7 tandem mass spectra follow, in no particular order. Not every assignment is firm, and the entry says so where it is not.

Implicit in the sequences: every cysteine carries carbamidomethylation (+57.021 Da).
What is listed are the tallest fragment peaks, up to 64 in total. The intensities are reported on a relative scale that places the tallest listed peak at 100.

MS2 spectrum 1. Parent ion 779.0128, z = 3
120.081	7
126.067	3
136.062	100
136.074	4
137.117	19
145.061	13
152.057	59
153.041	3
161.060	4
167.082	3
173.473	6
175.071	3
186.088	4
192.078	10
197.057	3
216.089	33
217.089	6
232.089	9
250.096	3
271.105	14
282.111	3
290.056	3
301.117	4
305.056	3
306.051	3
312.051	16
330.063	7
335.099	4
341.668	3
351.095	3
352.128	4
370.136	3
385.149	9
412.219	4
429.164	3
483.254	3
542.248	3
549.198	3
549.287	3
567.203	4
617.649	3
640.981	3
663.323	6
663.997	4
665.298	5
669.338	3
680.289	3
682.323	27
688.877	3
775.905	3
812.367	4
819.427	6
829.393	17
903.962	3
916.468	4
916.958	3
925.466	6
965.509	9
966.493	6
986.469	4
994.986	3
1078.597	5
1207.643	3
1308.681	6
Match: SGSSS(ph)PDSEITELK(+8)FPSINHD (65%); SGSS(ph)SPDSEITELK(+8)FPSINHD (25%); SGS(ph)SSPDSEITELK(+8)FPSINHD (10%)
Matched peaks (best match): {"120.08": "immonium F", "145.06": "b2", "232.09": "b3", "271.11": "y2", "301.12": "b4-H2O", "341.67": "y6 2+", "385.15": "y3", "412.22": "PSIN internal", "429.16": "PDSE internal", "483.25": "y8 2+", "542.25": "PDSEI internal", "549.29": "PSINH internal", "665.30": "y6-NH3", "682.32": "y6", "775.91": "y13 2+", "812.37": "y7-NH3", "819.43": "y14 2+", "829.39": "y7", "916.47": "y16-H2O 2+", "916.96": "y16-NH3 2+", "925.47": "y16 2+", "965.51": "y8", "1078.60": "y9", "1207.64": "y10", "1308.68": "y11"}

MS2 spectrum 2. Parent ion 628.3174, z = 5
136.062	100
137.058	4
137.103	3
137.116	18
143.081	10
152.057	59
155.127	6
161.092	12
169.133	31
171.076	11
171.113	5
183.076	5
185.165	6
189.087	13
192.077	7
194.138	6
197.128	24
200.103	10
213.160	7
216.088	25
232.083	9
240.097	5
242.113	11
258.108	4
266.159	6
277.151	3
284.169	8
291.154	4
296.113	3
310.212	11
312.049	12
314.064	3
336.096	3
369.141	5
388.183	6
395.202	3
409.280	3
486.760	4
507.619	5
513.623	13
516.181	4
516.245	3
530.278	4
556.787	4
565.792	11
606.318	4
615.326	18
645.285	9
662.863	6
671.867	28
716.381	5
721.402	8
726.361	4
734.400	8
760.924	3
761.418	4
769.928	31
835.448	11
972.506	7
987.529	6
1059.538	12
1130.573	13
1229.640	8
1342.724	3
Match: STAQQELDGK(+8)PAS(ph)PTPVIVASHTANK(+8)EEK(+8) (80%); STAQQELDGK(+8)PASPT(ph)PVIVASHTANK(+8)EEK(+8) (15%)
Matched peaks (best match): {"137.12": "y1-H2O", "155.13": "y1", "161.09": "a2", "169.13": "PV-CO internal", "171.08": "b2-H2O", "171.11": "VA internal", "185.17": "VI-CO internal", "189.09": "b2", "194.14": "GK(+8) internal", "197.13": "PV internal", "200.10": "AQ internal", "213.16": "VI internal", "240.10": "QE-H2O internal", "242.11": "b3-H2O", "258.11": "QE internal", "266.16": "y2-H2O", "284.17": "y2", "310.21": "PVI internal", "336.10": "PAS(ph) internal", "388.18": "b4", "395.20": "y3-H2O", "409.28": "PVIV internal", "486.76": "y8 2+", "513.62": "y14 3+", "516.25": "b5", "530.28": "y9 2+", "556.79": "y10-H2O 2+", "565.79": "y10 2+", "606.32": "y11-H2O 2+", "615.33": "y11 2+", "645.29": "b6", "662.86": "y12-H2O 2+", "671.87": "y12 2+", "721.40": "y13 2+", "734.40": "y6", "760.92": "y14-H2O 2+", "761.42": "y14-NH3 2+", "769.93": "y14 2+", "835.45": "y7", "972.51": "y8", "987.53": "y19-H3PO4 2+", "1059.54": "y9", "1130.57": "y10", "1229.64": "y11", "1342.72": "y12"}

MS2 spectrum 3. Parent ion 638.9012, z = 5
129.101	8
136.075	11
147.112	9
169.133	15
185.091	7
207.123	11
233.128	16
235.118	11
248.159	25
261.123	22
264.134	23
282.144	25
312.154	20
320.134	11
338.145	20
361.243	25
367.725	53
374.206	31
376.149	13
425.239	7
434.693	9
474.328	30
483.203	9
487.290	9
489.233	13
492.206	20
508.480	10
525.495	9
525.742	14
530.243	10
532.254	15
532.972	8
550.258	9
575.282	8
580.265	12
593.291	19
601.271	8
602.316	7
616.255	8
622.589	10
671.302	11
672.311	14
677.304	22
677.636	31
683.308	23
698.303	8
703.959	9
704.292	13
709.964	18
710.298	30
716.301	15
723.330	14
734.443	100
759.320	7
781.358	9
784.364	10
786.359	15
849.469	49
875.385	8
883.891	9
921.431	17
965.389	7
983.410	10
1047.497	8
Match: unknown

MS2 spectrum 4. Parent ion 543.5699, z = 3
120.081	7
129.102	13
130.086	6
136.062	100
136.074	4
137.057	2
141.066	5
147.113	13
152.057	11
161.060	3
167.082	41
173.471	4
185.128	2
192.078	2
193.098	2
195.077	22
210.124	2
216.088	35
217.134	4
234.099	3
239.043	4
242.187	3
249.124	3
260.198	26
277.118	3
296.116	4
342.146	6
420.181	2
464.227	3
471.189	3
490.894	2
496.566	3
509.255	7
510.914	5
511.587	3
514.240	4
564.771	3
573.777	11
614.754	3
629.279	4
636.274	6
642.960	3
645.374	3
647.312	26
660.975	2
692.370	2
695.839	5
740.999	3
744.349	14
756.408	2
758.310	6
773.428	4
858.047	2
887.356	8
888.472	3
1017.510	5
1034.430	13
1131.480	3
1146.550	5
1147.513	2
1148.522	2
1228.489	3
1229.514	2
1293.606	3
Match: AS(ph)PFEEDQNRDLK (99%)
Theoretical neutral mass: 1627.6879 Da; Precursor error: -0.0 ppm
Matched peaks: {"120.08": "immonium F", "129.10": "y1-H2O", "130.09": "y1-NH3", "141.07": "b2-H3PO4", "147.11": "y1", "239.04": "b2", "242.19": "y2-H2O", "260.20": "y2", "464.23": "y11 3+", "509.26": "y8 2+", "510.91": "precursor-H3PO4 3+", "514.24": "b5-H3PO4", "564.77": "y9-H2O 2+", "573.78": "y9 2+", "636.27": "b11-H3PO4 2+", "645.37": "y5", "647.31": "y10 2+", "695.84": "y11 2+", "756.41": "y6-NH3", "758.31": "b7-H3PO4", "773.43": "y6", "888.47": "y7", "1017.51": "y8", "1146.55": "y9", "1293.61": "y10"}

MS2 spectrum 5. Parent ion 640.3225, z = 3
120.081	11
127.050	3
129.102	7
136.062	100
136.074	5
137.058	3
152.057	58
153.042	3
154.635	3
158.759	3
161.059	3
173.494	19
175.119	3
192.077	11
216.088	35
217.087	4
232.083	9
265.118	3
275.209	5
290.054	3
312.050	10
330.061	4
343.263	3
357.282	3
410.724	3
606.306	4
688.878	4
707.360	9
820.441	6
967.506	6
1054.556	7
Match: unidentified

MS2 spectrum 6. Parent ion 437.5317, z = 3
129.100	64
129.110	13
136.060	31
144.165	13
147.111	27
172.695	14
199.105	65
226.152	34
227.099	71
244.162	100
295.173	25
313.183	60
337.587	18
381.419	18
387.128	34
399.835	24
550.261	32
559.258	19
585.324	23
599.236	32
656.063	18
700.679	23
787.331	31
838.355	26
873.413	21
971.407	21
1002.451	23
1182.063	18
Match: IPECQGSKS(ph)PK (85%); IPECQGS(ph)KSPK (10%)
Theoretical neutral mass: 1309.5738 Da; Precursor error: -0.4 ppm
Matched peaks (best match): {"129.10": "y1-H2O", "147.11": "y1", "226.15": "y2-H2O", "244.16": "y2", "313.18": "y3-H3PO4", "387.13": "PEC internal", "399.84": "y10 3+", "550.26": "y10-H3PO4 2+", "585.32": "y6-H3PO4", "599.24": "y10 2+", "873.41": "y8-H3PO4", "971.41": "y8", "1002.45": "y9-H3PO4"}

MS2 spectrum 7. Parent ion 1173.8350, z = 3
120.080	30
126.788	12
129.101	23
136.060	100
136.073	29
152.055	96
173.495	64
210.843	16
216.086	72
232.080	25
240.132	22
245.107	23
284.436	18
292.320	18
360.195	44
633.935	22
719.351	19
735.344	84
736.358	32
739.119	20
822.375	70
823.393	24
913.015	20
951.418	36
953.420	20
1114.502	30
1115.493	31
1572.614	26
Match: not identified

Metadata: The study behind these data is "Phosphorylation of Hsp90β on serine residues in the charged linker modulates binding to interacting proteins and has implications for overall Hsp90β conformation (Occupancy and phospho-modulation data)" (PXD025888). This sample is of Homo sapiens origin. Mass spectrometer used: Orbitrap Fusion.